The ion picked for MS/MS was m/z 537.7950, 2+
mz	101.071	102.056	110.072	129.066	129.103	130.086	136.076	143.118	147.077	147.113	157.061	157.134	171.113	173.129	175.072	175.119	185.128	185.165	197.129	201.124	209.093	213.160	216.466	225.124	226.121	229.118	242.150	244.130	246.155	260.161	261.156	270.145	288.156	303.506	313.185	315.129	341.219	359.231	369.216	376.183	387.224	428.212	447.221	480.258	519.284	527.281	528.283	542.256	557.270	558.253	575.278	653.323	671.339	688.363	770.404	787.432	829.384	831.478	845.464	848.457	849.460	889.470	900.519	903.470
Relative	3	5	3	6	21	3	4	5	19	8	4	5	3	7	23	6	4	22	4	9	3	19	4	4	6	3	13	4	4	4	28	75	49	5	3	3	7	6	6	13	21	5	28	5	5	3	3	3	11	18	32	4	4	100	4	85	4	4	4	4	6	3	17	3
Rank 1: SSIVLQADNK
Est. probability: 99%
Modified residues: none
Matched intensity: 84%
Bonds covered: 8 of 9
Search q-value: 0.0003
Observed mass: 1073.575 Da
Peak assignments: 101.071 = imm(Q); 129.103 = y1-H2O; 130.086 = y1-NH3; 147.077 = a2; 147.113 = y1; 157.061 = b2-H2O; 173.129 = internal SI-CO; 175.072 = b2; 185.165 = internal IV-CO; 201.124 = internal SI; 213.160 = internal IV; 242.150 = internal LQ; 244.130 = y2-NH3; 260.161 = a3; 261.156 = y2; 270.145 = b3-H2O; 288.156 = b3; 313.185 = internal LQA; 315.129 = internal QAD; 341.219 = internal VLQ; 359.231 = a4; 369.216 = b4-H2O; 376.183 = y3; 387.224 = b4; 428.212 = internal LQAD; 447.221 = y4; 557.270 = y5-H2O; 558.253 = y5-NH3; 575.278 = y5; 671.339 = y6-NH3; 688.363 = y6; 770.404 = y7-NH3; 787.432 = y7; 900.519 = y8

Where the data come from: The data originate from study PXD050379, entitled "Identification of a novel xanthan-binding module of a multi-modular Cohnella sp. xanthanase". The sample under study is from Cohnella sp. Experimental condition: strain: 56 VKM B-36720; genome: JAZDQE000000000; material: culture supernatant (secretome); extract: in-gel tryptic digest. Protease: trypsin. Which instrument and fragmentation? Q Exactive HF and HCD.